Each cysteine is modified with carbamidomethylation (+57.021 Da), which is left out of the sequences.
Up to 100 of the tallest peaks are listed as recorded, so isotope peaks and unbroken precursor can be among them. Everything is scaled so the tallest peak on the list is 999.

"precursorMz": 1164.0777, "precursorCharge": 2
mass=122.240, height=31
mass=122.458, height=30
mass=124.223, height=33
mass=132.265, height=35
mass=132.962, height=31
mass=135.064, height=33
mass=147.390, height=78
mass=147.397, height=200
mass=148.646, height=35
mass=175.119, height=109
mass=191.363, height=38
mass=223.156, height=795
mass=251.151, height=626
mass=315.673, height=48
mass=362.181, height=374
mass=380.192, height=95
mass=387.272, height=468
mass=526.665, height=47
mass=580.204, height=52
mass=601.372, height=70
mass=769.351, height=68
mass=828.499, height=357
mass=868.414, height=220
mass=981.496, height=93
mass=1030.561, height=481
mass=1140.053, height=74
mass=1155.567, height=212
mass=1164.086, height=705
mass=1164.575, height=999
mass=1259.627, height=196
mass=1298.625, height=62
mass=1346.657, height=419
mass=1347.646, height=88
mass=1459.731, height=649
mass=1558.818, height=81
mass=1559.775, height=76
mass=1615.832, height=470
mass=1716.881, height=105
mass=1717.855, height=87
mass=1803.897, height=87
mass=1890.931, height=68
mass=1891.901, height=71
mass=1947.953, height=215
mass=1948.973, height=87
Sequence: HIEGSSTGVLSNDSDNIVDLVR (confidence 0.99)
Mods: none; Elemental formula: C96H159N29O38; Intensity explained: 77%; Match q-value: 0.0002; Precursor neutral mass: 2326.141 Da; Order not shown by the fragments: H1-I2, N12-D13, S14-D15, N16-I17, V18-D19, L20-V21
Identified fragments: y1 = 175.12 | a2 = 223.16 | b2 = 251.15 | b3-H2O = 362.18 | b3 = 380.19 | y3 = 387.27 | y5 = 601.37 | b8 = 769.35 | y7 = 828.50 | b9 = 868.41 | b10 = 981.50 | y9 = 1030.56 | prec-NH3^2 = 1155.57 | prec^2 = 1164.09 | y11 = 1259.63 | y12 = 1346.66 | y13 = 1459.73 | y14 = 1558.82 | y15 = 1615.83 | y16 = 1716.88 | y17 = 1803.90 | y18 = 1890.93 | y19 = 1947.95 | y19+i = 1948.97

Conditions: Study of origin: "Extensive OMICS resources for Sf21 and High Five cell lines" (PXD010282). Species listed for the study: Spodoptera frugiperda and Trichoplusia ni. The enzyme used for digestion was trypsin. Peaks come from MaxQuant's processed lists, in which most multiply charged fragments are given as 1+.